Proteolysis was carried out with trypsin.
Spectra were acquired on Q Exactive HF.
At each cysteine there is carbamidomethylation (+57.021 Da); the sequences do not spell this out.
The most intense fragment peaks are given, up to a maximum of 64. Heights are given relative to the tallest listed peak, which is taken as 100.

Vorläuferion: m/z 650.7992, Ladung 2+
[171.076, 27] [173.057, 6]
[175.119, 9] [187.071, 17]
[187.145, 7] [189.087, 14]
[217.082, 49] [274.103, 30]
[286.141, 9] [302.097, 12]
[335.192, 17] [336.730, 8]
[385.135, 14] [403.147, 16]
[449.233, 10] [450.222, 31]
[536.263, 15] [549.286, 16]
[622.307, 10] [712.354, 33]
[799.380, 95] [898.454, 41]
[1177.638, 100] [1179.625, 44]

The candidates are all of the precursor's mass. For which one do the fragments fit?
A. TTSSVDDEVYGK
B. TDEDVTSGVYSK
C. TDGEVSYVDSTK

C, i.e. TDGEVSYVDSTK. b and y ion matches: 0 for A, 1 for B and 9 for C.

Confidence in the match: 0.99
Peak assignments:
int DG 173.057
int GE 187.071
a2 189.087
b2 217.082
b3 274.103
int GEV 286.141
int DGE 302.097
y3 335.192
b4-H2O 385.135
b4 403.147
y4 450.222
y5 549.286
y6 712.354
y7 799.380
y8 898.454